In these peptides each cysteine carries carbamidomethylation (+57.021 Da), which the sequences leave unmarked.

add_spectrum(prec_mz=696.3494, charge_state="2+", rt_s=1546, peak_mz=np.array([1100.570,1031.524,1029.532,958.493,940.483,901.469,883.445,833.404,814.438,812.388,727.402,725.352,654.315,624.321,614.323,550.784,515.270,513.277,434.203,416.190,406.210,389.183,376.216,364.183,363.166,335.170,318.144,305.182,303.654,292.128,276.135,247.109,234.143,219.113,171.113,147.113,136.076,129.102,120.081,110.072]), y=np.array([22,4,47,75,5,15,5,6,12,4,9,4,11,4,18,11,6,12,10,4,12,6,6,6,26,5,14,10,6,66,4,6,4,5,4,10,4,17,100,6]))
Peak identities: 147.113 -> y1+ +K; 305.182 -> y3+ +SA; 376.216 -> y4+ +A; 513.277 -> y5+ +H; 614.323 -> y6+ +T; 727.402 -> y7+ +L; 814.438 -> y8+ +S; 901.469 -> y9+ +S; 958.493 -> y10+ +G; 1029.532 -> y11+ +A; 515.270 -> y11++; 1100.570 -> y12+ +A; 550.784 -> y12++; 624.321 -> y13++ +F; 292.128 -> b3+ +SGF; 363.166 -> b4+ +A; 434.203 -> b5+ +A; 129.102 -> y1-H2O+; 940.483 -> y10-H2O+; 416.190 -> b5-H2O+; 335.170 -> a4+; 406.210 -> a5+; 219.113 -> int(FA); 276.135 -> int(GFA); 110.072 -> H immonium; 120.081 -> F immonium
Top hit: SGFAAGSSLTHASAK 0.99
Formula: C59H94N18O21
Matched intensity: 86%
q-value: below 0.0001
Neutral mass: 1390.684 Da

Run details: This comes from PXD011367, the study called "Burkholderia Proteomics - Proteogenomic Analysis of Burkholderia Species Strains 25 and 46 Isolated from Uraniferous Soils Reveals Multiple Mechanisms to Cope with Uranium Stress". Material from Burkholderia sp. H5.7(2011) was analysed. The sample: strain: SRS-46; genome: SAMN08567954; material: cells; treatment: uranyl nitrate; dose: 1000 µM uranium; time: 1 day; medium: 4 M medium with 0.04% yeast extract. Proteolysis: trypsin. Analysis was carried out on Q Exactive.